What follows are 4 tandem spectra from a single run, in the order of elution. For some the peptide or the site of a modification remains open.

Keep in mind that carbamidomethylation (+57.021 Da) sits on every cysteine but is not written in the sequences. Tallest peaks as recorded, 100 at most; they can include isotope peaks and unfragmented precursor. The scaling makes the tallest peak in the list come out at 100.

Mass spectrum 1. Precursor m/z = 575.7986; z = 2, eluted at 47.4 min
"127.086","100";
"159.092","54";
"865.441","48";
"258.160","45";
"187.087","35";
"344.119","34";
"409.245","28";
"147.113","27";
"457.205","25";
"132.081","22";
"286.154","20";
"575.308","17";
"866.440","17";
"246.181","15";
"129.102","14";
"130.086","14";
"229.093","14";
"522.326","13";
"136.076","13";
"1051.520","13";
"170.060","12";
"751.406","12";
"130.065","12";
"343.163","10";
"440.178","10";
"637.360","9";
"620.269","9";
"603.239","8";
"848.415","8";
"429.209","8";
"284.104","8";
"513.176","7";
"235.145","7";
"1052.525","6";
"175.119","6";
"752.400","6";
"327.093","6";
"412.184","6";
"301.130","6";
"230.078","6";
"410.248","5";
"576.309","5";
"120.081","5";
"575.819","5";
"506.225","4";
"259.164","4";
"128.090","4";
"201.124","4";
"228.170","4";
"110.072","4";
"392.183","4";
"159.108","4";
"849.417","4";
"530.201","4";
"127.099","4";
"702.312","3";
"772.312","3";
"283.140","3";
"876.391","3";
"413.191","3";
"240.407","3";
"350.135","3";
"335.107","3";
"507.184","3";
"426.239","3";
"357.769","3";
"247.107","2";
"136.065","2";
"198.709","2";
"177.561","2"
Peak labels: y1 147.11 | y2 246.18 | y3 409.25 | y4 522.33 | y5 637.36 | y7 865.44 | y8 1051.52 | b2 286.15 | y1-H2O 129.10 | y1-NH3 130.09 | y2-H2O 228.17 | y7-NH3 848.42 | a2 258.16 | int(NN) 229.09 | int(ND) 230.08 | int(WN) 301.13 | int(NDI) 343.16 | int(NND) 344.12 | int(DIY) 392.18 | int(NNDI) 457.21 | int(NDIY) 506.23 | int(WNND) 530.20 | imm Y 136.08 | imm W 159.09 | a2 iso1 259.16 | y3 iso1 410.25 | y7-NH3 iso1 849.42 | y7 iso1 866.44 | y8 iso1 1052.53
Match: VWNNDIYVK, 0.99
Calculated mass: 1149.5819 Da; Stretches of unproven order: none

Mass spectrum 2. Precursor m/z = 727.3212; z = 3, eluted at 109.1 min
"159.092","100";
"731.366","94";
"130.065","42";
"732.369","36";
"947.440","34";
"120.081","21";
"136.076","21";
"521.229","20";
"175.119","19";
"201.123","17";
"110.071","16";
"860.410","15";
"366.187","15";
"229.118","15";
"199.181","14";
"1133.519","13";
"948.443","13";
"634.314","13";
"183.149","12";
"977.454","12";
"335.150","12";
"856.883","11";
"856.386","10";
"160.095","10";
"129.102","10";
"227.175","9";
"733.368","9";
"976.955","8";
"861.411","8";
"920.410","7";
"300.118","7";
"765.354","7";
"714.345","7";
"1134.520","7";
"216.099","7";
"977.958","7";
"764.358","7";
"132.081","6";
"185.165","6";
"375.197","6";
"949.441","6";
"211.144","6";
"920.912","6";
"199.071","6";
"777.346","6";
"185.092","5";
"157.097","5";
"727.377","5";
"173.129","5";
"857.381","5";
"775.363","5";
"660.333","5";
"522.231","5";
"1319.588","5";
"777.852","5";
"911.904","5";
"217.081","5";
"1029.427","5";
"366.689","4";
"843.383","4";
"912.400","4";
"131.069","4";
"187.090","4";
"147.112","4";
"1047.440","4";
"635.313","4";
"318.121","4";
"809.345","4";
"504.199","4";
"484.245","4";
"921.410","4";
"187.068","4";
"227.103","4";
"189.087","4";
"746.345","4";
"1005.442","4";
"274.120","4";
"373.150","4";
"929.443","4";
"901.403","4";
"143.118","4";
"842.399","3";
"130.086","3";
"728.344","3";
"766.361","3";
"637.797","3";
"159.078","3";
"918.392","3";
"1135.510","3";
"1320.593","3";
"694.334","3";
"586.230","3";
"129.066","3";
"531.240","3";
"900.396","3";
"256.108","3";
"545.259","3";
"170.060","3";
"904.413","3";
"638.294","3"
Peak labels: y1 175.12 | y2 335.15 | y3 521.23 | y4 634.31 | y5 731.37 | y5^2 366.19 | y6 860.41 | y7 947.44 | y8 1133.52 | y10 1319.59 | b2 229.12 | b5 531.24 | b9 918.39 | b10 1047.44 | y2-NH3 318.12 | y3-NH3 504.20 | y5-NH3 714.35 | y6-H2O 842.40 | y6-NH3 843.38 | b10-H2O 1029.43 | a2 201.12 | int(PL-CO) 183.15 | int(ES-CO) 189.09 | int(ES-H2O) 199.07 | int(PL) 211.14 | int(SQ) 216.10 | int(ES) 217.08 | int(EP) 227.10 | int(SW-H2O) 256.11 | int(SW) 274.12 | int(WGE) 373.15 | imm W 159.09 | imm W iso1 160.10 | y5^2 iso1 366.69 | y3 iso1 522.23 | y4 iso1 635.31 | y5 iso1 732.37 | y5 iso2 733.37 | y6 iso1 861.41 | y7 iso1 948.44 | y7 iso2 949.44 | y8 iso1 1134.52 | y10 iso1 1320.59
Match: VESQSGSWGEWSEPLWCR, 0.99
Calculated mass: 2178.9429 Da; Stretches of unproven order: V1-E2, S3-S5, G6-W8

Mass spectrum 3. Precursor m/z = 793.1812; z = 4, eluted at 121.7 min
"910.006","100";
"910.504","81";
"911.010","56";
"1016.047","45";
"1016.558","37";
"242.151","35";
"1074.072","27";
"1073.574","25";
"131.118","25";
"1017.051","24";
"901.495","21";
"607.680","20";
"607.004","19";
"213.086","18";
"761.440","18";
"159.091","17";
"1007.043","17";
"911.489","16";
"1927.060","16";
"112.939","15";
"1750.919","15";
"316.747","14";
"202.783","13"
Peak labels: y13^2 761.44 | y16^2 910.01 | y16^3 607.00 | y18^2 1016.05 | b2 242.15 | y16-NH3^2 901.50 | y18-H2O^2 1007.04 | int(N[Deamidated]P) 213.09 | imm W 159.09 | y16^2 iso1 910.50 | y16^2 iso2 911.01 | y18^2 iso1 1016.56 | y18^2 iso2 1017.05
Match: IQLENVTLLN[Deamidated]PDPAEGPKPRPAVWLSWK, 0.50; else IQLEN[Deamidated]VTLLNPDPAEGPKPRPAVWLSWK, 0.10

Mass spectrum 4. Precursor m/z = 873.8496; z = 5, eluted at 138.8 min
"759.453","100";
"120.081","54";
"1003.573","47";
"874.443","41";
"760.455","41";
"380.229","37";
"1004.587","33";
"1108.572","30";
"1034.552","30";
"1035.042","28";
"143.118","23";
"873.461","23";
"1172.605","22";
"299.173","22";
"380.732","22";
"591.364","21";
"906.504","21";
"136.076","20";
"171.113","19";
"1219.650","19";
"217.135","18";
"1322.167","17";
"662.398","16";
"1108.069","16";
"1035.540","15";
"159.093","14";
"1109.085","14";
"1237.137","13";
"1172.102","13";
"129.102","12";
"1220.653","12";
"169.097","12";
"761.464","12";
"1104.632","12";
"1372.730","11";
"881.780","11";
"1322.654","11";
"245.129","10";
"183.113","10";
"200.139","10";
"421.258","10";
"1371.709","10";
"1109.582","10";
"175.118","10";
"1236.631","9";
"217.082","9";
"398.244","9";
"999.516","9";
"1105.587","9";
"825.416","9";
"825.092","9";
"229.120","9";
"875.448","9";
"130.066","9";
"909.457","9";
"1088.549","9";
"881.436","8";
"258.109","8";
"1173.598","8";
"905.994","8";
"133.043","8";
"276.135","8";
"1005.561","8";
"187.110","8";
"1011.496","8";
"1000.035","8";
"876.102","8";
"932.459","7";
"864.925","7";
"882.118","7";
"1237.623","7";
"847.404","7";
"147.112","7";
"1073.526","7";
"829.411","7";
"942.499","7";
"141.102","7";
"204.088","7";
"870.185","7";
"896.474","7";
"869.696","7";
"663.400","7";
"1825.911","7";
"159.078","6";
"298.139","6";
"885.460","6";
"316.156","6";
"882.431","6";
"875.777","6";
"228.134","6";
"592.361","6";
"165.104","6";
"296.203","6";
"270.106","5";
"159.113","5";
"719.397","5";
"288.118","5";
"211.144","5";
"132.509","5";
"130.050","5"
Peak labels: y1 175.12 | y3 421.26 | y5 591.36 | y6 662.40 | y7 759.45 | y7^2 380.23 | y8 906.50 | y9 1003.57 | y10 1104.63 | y11 1219.65 | y17^2 896.47 | y19^2 1011.50 | b2 171.11 | b3 299.17 | b4 398.24 | b16^2 905.99 | b18^2 1034.55 | b19^2 1108.07 | b20^2 1172.10 | b21^2 1236.63 | y13-NH3 1372.73 | b12-H2O 1371.71 | b23-NH3^2 1322.17 | a2 143.12 | int(PA-CO) 141.10 | int(SA) 159.08 | int(SV-CO) 159.11 | int(PA) 169.10 | int(SV) 187.11 | int(QV-CO) 200.14 | int(ES) 217.08 | int(PF-CO) 217.14 | int(QV) 228.13 | int(VE) 229.12 | int(PF) 245.13 | int(QE) 258.11 | int(FQ) 276.14 | int(ESA) 288.12 | imm F 120.08 | imm W 159.09 | y7^2 iso1 380.73 | y6 iso1 663.40 | y7 iso1 760.46 | y7 iso2 761.46 | b19^2 iso1 1108.57 | b20^2 iso1 1172.61 | y11 iso1 1220.65 | b21^2 iso1 1237.14
Match: GLQVALEEFHKHPPVQWAFQETSVESAVDTPFPAGIFVR as its M+1 isotope, 0.90
Calculated mass: 4363.2066 Da; Stretches of unproven order: G1-L2, A5-Q16, W17-A18, S23-V28, G35-I36, F37-V38

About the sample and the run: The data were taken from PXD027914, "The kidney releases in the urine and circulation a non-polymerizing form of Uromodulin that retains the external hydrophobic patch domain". Sample species: Homo sapiens. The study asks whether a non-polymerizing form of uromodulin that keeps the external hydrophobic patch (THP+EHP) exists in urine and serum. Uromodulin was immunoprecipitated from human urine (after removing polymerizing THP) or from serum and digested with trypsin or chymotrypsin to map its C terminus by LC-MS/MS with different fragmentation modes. Conditions of this sample: material: urine; method: Orbitrap Exploris 480, FAIMS 3 compensation voltages, 180 min gradient. Proteins were subjected to digestion with trypsin. MS2 fragmentation method: HCD.